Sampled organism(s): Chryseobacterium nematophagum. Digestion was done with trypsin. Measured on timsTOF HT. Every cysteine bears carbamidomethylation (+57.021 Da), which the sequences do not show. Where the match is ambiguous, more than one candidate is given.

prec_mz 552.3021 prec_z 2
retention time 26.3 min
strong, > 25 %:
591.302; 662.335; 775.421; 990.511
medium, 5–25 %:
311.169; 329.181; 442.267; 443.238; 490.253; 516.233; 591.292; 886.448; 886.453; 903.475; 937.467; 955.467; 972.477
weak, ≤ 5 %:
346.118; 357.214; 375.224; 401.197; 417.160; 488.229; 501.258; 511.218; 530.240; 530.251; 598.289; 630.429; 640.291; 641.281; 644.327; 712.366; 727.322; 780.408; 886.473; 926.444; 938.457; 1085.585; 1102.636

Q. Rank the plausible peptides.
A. LSQLATDEVK
Posterior probability: 0.99

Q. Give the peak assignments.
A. y3 375.224, y4 490.253, y5 591.302, y6 662.335, y7 775.421, y8 903.475, y9 990.511, b3 329.181, b4 442.267, y3-H2O 357.214, y6-H2O 644.327, y8-NH3 886.453, y8-H2O++ 443.238, b3-H2O 311.169, internal-ATDE 417.160